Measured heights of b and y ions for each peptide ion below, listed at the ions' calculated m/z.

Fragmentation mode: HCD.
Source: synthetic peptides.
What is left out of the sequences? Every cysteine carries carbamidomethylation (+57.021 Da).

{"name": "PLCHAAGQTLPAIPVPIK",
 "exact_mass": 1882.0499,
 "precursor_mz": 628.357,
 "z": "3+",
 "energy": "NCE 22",
 "mz_values": [147.113, 211.144, 325.658, 357.250, 417.776, 418.198, 468.721, 474.318, 525.263, 553.371, 573.790, 579.271, 609.308, 650.308, 665.850, 666.455, 737.492, 834.545, 835.388, 936.436, 947.629, 1048.677, 1049.520],
 "intensity_values": [1, 1, 1, 4, 56, 8, 46, 4, 25, 12, 2, 1, 6, 1, 3, 3, 3, 100, 3, 11, 2, 2, 19],
 "assignment": ["y1", "b2", "b6(2+)", "y3", "y8(2+)", "b8(2+)", "b9(2+)", "y9(2+)", "b10(2+)", "y5", "b11(2+)", "b5", "b12(2+)", "b6", "b13(2+)", "y6", "y7", "y8", "b8", "b9", "y9", "y10", "b10"]}

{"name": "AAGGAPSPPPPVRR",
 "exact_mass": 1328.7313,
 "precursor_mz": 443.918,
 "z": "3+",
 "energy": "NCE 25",
 "mz_values": [143.081, 175.119, 200.103, 257.124, 312.701, 328.162, 361.227, 409.753, 425.214, 453.269, 501.796, 512.246, 527.341, 537.314, 565.825, 594.336, 609.299, 624.394, 629.854, 721.447, 818.500, 905.532, 1002.584],
 "intensity_values": [13, 2, 2, 12, 1, 9, 2, 27, 1, 6, 91, 1, 1, 6, 11, 100, 1, 1, 10, 2, 1, 1, 1],
 "assignment": ["b2", "y1", "b3", "b4", "y5(2+)", "b5", "y6(2+)", "y7(2+)", "b6", "y8(2+)", "y9(2+)", "b7", "y4", "y10(2+)", "y11(2+)", "y12(2+)", "b8", "y5", "y13(2+)", "y6", "y7", "y8", "y9"]}

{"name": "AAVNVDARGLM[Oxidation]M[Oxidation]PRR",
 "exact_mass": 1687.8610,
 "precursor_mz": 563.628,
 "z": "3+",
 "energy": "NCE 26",
 "mz_values": [143.081, 175.119, 242.150, 288.158, 356.193, 428.273, 455.261, 560.297, 570.288, 617.811, 667.345, 724.366, 757.882, 773.901, 809.419],
 "intensity_values": [36, 53, 29, 5, 23, 5, 8, 94, 20, 43, 39, 100, 15, 33, 9],
 "assignment": ["b2", "y1", "b3", "y4(2+)", "b4", "y3", "b5", "y9(2+)", "b6", "y10(2+)", "y11(2+)", "y12(2+)", "b14(2+)", "y13(2+)", "y14(2+)"]}

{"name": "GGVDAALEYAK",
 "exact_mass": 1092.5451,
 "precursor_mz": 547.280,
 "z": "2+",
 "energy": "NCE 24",
 "mz_values": [115.050, 147.113, 214.119, 218.150, 312.174, 329.146, 347.692, 381.213, 383.211, 400.183, 440.724, 471.220, 490.258, 510.256, 518.769, 584.304, 623.340, 694.377, 713.346, 765.414, 876.410, 880.441, 947.447, 979.509],
 "intensity_values": [2, 6, 28, 7, 1, 21, 1, 13, 1, 14, 1, 9, 10, 18, 1, 3, 37, 60, 2, 46, 1, 100, 1, 2],
 "assignment": ["b2", "y1", "b3", "y2", "y5(2+)", "b4", "y6(2+)", "y3", "y7(2+)", "b5", "y8(2+)", "b6", "y9(2+)", "y4", "y10(2+)", "b7", "y5", "y6", "b8", "y7", "b9", "y8", "b10", "y9"]}

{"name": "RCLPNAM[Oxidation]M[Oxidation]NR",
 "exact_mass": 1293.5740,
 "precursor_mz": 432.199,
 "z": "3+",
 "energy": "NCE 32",
 "mz_values": [159.073, 175.119, 215.615, 218.602, 264.142, 289.162, 292.120, 317.139, 321.163, 327.639, 356.682, 430.223, 433.186, 436.197, 527.276, 583.233, 641.319, 654.270, 712.356, 768.313, 859.391, 865.365],
 "intensity_values": [1, 9, 3, 2, 2, 9, 6, 36, 2, 3, 4, 100, 2, 27, 5, 10, 37, 10, 9, 4, 1, 1],
 "assignment": ["b2(2+)", "y1", "b3(2+)", "y3(2+)", "b4(2+)", "y2", "y4(2+)", "b2", "b5(2+)", "y5(2+)", "b6(2+)", "b3", "y7(2+)", "y3", "b4", "y4", "b5", "y5", "b6", "y6", "b7", "y7"]}

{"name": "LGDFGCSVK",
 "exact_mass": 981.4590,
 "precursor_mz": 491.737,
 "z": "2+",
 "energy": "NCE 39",
 "mz_values": [147.113, 171.113, 246.181, 286.140, 333.213, 490.230, 493.244, 550.265, 697.334, 812.361, 869.382],
 "intensity_values": [66, 72, 36, 52, 78, 1, 41, 100, 87, 33, 90],
 "assignment": ["y1", "b2", "y2", "b3", "y3", "b5", "y4", "y5", "y6", "y7", "y8"]}

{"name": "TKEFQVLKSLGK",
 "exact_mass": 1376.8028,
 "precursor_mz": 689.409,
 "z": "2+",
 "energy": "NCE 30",
 "mz_values": [147.113, 204.134, 230.150, 317.218, 359.193, 404.250, 506.261, 510.316, 531.303, 532.345, 574.837, 616.356, 634.320, 638.885, 645.429, 733.388, 744.498, 846.472, 872.556, 974.567, 1019.625, 1061.599, 1148.667, 1174.683, 1231.704],
 "intensity_values": [26, 59, 92, 19, 64, 45, 19, 5, 3, 38, 26, 4, 12, 46, 48, 25, 47, 23, 42, 14, 82, 7, 100, 11, 10],
 "assignment": ["y1", "y2", "b2", "y3", "b3", "y4", "b4", "y9(2+)", "b9(2+)", "y5", "y10(2+)", "b11(2+)", "b5", "y11(2+)", "y6", "b6", "y7", "b7", "y8", "b8", "y9", "b9", "y10", "b10", "b11"]}